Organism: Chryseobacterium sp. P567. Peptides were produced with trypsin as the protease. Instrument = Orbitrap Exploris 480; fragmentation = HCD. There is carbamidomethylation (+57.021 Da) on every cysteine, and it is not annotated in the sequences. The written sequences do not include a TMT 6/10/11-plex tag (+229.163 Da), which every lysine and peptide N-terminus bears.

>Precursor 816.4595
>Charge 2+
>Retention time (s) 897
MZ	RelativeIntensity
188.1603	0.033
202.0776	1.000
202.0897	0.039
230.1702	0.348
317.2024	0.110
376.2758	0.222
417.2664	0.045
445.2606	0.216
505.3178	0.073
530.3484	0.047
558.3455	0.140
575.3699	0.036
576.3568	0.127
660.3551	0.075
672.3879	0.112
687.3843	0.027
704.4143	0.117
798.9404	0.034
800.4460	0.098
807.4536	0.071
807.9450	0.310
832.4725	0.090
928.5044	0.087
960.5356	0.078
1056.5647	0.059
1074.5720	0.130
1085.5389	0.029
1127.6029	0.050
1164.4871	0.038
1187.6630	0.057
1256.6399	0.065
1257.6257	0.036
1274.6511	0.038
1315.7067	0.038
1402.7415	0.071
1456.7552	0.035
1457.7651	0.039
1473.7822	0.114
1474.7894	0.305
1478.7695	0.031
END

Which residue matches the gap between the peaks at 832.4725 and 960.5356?
The spacing comes out at 128.0631. That corresponds to glutamine (Q), residue mass 128.0586.

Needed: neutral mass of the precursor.
The expression (m/z − 1.00728) × 2 evaluates to 1630.904 Da.

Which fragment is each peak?
intact tag at 230.17 | b1 at 317.20 | y1 at 376.28 | a2 at 417.27 | b2 at 445.26 | y2 at 505.32 | a3 at 530.35 | b3 at 558.35 | y3 at 576.36 | b4 at 672.39 | y4-NH3 at 687.38 | y4 at 704.41 | b5 at 800.45 | p-H2O++ at 807.45 | p-NH3++ at 807.95 | y5 at 832.47 | b6 at 928.50 | y6 at 960.54 | b7 at 1056.56 | y7 at 1074.57 | b8 at 1127.60 | y8 at 1187.66 | b9 at 1256.64 | y9 at 1315.71

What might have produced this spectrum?
SQINQQQAEK
Reliability: firm
Lower-ranked matches: none in contention

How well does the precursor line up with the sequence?
Compared with the calculated m/z (816.4595), the error amounts to 0.0 ppm.